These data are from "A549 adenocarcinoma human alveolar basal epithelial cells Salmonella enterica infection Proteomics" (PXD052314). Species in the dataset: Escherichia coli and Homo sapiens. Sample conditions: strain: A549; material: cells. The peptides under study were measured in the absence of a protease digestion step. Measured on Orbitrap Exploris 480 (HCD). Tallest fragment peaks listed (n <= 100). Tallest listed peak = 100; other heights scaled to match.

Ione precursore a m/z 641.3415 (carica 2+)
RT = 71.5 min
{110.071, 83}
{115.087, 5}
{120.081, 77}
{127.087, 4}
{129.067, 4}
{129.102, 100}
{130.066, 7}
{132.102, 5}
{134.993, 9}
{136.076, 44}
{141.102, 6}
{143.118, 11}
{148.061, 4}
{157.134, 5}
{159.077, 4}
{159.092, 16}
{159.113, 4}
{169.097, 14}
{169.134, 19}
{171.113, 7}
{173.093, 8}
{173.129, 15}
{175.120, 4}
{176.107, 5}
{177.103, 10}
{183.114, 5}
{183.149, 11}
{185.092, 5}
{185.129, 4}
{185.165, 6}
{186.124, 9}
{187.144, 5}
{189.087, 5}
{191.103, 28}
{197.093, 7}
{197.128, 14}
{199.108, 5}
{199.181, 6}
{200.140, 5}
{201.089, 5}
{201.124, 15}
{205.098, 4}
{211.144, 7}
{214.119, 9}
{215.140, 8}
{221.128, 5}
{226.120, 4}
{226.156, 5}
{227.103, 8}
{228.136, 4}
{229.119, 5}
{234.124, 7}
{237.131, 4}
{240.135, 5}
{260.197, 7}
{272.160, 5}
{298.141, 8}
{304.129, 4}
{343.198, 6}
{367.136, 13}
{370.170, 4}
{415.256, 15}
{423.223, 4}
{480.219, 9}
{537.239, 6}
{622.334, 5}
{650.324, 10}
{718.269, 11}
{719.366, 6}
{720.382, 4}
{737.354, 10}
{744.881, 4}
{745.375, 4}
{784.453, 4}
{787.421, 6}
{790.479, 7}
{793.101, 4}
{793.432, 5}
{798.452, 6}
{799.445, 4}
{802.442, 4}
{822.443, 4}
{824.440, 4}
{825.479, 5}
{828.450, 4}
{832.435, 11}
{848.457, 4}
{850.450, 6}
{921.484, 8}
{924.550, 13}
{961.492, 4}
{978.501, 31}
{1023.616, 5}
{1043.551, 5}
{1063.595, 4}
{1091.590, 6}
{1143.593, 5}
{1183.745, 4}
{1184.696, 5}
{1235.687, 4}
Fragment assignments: 191.10 y2+ +TA, 367.14 b3+ +DNH, 480.22 b4+ +I, 537.24 b5+ +G, 650.32 b6+ +I, 737.35 b7+ +S, 850.45 b8+ +I, 921.48 b9+ +A, 978.50 b10+ +G, 1091.59 b11+ +L, 173.09 y2-H2O+, 343.20 y4-H2O+, 784.45 y9-H2O+, 832.44 b8-H2O+, 961.49 b10-NH3+, 622.33 a6+, 822.44 a8+, 1063.60 a11+, 272.16 internal SIA, 110.07 imm H
First choice: DNHIGISIAGLTA (very high)
Modified residues: none; Elemental formula: C55H92N16O19; Precursor mass error: -3.1 ppm; Matched intensity: 26%; Bond coverage: 9 of 12; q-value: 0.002; Species: Homo sapiens; Order not fixed by the main ion series: D1-H3, T12-A13